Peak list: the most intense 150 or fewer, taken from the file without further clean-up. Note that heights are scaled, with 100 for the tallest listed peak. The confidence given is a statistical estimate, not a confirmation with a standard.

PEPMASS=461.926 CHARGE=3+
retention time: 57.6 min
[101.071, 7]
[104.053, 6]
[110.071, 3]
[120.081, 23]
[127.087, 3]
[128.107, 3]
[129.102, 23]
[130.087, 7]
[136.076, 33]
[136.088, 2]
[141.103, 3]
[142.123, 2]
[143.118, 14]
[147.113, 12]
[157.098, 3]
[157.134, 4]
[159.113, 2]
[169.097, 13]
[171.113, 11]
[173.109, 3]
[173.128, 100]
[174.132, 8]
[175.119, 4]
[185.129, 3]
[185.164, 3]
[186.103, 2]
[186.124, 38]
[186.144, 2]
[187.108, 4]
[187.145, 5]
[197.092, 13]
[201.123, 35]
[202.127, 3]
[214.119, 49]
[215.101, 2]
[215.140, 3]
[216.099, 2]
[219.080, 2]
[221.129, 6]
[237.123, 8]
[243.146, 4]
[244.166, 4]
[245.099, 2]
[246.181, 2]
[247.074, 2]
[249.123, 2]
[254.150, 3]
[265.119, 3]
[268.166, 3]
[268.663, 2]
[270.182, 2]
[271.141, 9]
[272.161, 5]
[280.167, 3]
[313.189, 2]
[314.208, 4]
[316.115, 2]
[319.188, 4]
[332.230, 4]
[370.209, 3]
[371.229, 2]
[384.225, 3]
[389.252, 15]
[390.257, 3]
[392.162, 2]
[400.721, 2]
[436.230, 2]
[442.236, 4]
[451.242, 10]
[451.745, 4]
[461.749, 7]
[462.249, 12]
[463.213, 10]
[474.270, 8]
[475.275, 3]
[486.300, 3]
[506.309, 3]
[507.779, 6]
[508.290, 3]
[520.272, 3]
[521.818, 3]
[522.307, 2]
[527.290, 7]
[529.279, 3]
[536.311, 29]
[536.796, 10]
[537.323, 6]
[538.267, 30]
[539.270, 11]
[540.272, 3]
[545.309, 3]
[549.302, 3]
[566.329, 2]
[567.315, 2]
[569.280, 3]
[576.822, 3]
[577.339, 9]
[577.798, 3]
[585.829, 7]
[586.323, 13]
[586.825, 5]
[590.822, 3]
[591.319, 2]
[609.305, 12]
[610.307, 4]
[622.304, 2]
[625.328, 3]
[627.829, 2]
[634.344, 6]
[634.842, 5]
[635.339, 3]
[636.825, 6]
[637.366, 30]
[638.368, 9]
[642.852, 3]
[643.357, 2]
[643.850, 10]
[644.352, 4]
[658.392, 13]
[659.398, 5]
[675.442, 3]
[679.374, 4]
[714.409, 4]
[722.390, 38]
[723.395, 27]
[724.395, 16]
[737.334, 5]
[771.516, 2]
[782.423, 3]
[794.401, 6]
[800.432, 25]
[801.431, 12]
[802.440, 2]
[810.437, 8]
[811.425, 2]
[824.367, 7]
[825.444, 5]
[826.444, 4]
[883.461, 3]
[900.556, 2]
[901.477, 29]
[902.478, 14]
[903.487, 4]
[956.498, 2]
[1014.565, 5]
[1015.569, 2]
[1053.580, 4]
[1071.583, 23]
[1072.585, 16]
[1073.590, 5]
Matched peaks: 147.113 is y1 | 332.230 is y3 | 389.252 is y4 | 268.663 is y5^2+ | 637.366 is y6 | 319.188 is y6^2+ | 800.432 is y7 | 400.721 is y7^2+ | 901.477 is y8 | 451.242 is y8^2+ | 1014.565 is y9 | 507.779 is y9^2+ | 1071.583 is y10 | 585.829 is y11^2+ | 642.852 is y12^2+ | 214.119 is b2 | 313.189 is b3 | 370.209 is b4 | 129.102 is y1-H2O | 130.087 is y1-NH3 | 782.423 is y7-H2O | 883.461 is y8-H2O | 442.236 is y8-H2O^2+ | 1053.580 is y10-H2O | 527.290 is y10-H2O^2+ | 576.822 is y11-H2O^2+ | 634.344 is y12-NH3^2+ | 197.092 is b2-NH3 | 566.329 is b6-H2O | 567.315 is b6-NH3 | 186.124 is a2 | 143.118 is GL-CO internal | 157.098 is VG internal | 171.113 is GL internal | 187.145 is LT-CO internal | 215.140 is LT internal | 221.129 is TF-CO internal | 237.123 is TY-CO internal | 243.146 is GGK internal | 249.123 is TF internal | 254.150 is GLT-H2O internal | 265.119 is TY internal | 270.182 is VGL internal | 271.141 is NVG internal | 272.161 is GLT internal | 371.229 is VGLT internal | 384.225 is NVGL internal | 120.081 is imm. F | 136.076 is imm. Y | 390.257 is y4 iso1 | 451.745 is y8^2+ iso1 | 634.842 is y12-NH3^2+ iso1 | 635.339 is y12-NH3^2+ iso2 | 638.368 is y6 iso1 | 643.357 is y12^2+ iso1 | 801.431 is y7 iso1 | 802.440 is y7 iso2 | 902.478 is y8 iso1 | 903.487 is y8 iso2 | 1015.569 is y9 iso1 | 1072.585 is y10 iso1 | 1073.590 is y10 iso2
What it could be: {"VNVGLTYTFGGKK": "99%"}
Monoisotopic mass: 1382.7558 Da
Source protein: OmpA family protein (DWX27_06550, A0A3E4I2T6)
Organism: Bacteroides intestinalis
Residues whose order the peaks leave open: G11-K12
Probably co-isolated: TVLAPM(ox)FK, 2+, precursor 461.76. Ions: 201.123 is b2 | 314.208 is b3 | 538.267 is y4 | 609.305 is y5 | 722.390 is y6

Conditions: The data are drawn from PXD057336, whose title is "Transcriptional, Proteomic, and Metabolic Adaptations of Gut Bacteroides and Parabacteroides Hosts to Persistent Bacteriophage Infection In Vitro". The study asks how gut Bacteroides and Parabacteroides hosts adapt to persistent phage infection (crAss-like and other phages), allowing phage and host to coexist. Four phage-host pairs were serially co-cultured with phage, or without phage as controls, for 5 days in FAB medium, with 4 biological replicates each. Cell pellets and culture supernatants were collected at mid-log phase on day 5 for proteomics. Pellets and lyophilized supernatants were lysed in SDS/TEAB, reduced with DTT, alkylated with IAA and trypsin-digested on S-Trap columns. 1D nanoLC-MS/MS ran on a 75 cm C18 column with a 140 min gradient on an Orbitrap Exploris 480, top-15 DDA. Proteins were digested with trypsin. Which instrument and fragmentation? Orbitrap Exploris 480 and HCD.